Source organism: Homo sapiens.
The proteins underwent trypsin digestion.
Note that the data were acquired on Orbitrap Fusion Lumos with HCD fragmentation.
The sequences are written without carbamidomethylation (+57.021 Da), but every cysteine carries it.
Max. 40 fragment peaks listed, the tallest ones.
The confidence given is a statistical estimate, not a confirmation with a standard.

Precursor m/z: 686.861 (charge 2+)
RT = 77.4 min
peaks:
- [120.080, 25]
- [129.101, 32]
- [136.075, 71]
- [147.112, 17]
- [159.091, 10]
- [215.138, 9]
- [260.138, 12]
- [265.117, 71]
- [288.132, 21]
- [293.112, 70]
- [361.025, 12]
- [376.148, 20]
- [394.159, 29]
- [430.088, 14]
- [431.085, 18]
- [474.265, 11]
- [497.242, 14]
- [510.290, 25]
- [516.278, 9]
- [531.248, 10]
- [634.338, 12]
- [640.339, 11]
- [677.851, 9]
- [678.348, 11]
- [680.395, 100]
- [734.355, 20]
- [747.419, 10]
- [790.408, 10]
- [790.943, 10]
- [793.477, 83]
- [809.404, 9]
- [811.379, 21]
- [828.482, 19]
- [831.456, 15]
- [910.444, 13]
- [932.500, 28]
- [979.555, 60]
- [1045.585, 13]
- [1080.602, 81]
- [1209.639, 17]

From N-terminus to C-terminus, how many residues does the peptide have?
It has 11 residues.

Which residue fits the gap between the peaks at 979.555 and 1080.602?
With a residue mass of 101.048, threonine (T) matches the gap of 101.047.

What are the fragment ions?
{"147.112": "y1 +K", "510.290": "y4 +YTV", "680.395": "y6 +GI", "793.477": "y7 +I", "979.555": "y8 +W", "1080.602": "y9 +T", "1209.639": "y10 +E", "293.112": "b2 +YE", "394.159": "b3 +T", "129.101": "y1-18", "376.148": "b3-18", "265.117": "a2", "677.851": "parent-18(2+)", "678.348": "parent-17(2+)", "260.138": "int TW-28", "288.132": "int TW", "136.075": "imm. Y", "159.091": "imm. W"}

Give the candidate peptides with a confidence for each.
YETWIGIYTVK (almost certain)

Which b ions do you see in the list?
b2 and b3.

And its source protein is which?
Mammalian ependymin-related protein 1 (EPDR1, Q9UM22), residues 160 to 170.